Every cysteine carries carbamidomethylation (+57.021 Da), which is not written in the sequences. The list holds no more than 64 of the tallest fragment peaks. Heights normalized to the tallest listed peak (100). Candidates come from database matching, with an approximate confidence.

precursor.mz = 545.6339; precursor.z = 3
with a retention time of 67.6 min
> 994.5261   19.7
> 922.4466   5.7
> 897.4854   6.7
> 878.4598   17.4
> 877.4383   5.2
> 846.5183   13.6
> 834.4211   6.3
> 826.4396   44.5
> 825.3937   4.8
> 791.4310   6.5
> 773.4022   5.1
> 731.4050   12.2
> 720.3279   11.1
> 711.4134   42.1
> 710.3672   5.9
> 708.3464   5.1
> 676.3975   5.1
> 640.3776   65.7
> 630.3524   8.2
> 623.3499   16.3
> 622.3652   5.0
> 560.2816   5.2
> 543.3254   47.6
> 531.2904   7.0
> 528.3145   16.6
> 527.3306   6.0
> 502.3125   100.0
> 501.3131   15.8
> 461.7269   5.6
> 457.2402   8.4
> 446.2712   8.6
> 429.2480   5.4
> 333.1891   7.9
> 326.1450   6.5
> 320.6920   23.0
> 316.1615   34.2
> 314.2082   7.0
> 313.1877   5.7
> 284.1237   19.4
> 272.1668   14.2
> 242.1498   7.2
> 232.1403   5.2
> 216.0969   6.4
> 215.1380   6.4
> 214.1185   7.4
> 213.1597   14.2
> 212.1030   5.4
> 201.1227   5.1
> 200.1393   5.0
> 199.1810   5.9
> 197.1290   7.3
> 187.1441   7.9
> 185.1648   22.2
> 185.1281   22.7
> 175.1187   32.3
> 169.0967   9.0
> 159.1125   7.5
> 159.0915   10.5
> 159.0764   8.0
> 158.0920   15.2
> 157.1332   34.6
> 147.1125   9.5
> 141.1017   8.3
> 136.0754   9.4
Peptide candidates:
- ALIGATNPADAPPGTIR (secure, 99%)
Modified residues: none; Elemental formula: C71H119N21O23; Share of listed intensity explained: 53%; Cleavages seen: 9 of 16; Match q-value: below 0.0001; From protein: Nucleoside diphosphate kinase 3 (NME3, Q13232); Species: Homo sapiens
Fragment assignments:
mz,ion
141.1017,int. PA-CO
157.1332,a2
158.0920,y1-NH3
159.0764,int. GT
169.0967,int. PA
175.1187,y1
185.1281,b2
187.1441,int. TI-CO
197.1290,int. TI-H2O
212.1030,int. NP
215.1380,int. TI
216.0969,int. TN
242.1498,int. IGA
272.1668,y5++
284.1237,int. PAD
320.6920,y6++
429.2480,y4-NH3
446.2712,y4
543.3254,y5
622.3652,y6-H2O
623.3499,b7-H2O
640.3776,y6
711.4134,y7
826.4396,y8
897.4854,y9
994.5261,y10

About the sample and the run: The sample was taken from Homo sapiens. Sample details: strain: OSU-CLL; material: cells; treatment: alkyne-tagged analog 19; time: 2 h; extract: click-chemistry biotin azide streptavidin pull-down, tryptic digest. Digestion was done with trypsin. The instrument was Orbitrap Fusion Lumos, and the fragmentation method was HCD.